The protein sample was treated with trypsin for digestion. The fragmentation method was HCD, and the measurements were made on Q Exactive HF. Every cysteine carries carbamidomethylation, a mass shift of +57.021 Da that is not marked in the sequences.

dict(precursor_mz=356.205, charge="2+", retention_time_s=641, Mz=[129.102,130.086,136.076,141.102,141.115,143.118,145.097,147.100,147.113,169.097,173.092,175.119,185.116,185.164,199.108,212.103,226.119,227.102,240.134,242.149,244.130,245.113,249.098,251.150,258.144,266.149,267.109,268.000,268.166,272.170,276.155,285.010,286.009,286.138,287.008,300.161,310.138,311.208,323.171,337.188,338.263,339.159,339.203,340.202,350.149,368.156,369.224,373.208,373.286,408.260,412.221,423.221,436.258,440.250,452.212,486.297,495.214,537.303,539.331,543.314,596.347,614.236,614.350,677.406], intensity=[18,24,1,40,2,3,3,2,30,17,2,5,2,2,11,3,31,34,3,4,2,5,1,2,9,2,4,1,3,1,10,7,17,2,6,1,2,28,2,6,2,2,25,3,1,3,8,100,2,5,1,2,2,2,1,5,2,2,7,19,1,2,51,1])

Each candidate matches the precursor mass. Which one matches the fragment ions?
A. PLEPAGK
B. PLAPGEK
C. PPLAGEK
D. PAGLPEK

D
Counting the matched b and y ions gives 2 for A, 4 for B, 4 for C and 10 for D.

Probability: 99%
Fragment matches: 373.208 = y3, 614.350 = y6, 141.102 = a2, 227.102 = int PE, 226.119 = b3, 147.113 = y1, 311.208 = a4, 339.203 = b4, 130.086 = y1-NH3, 543.314 = y5, 129.102 = y1-H2O, 169.097 = b2, 199.108 = int PE-CO, 276.155 = y2, 258.144 = y2-H2O, 408.260 = a5, 486.297 = y4, 242.149 = int AGL, 268.166 = int GLP, 436.258 = b5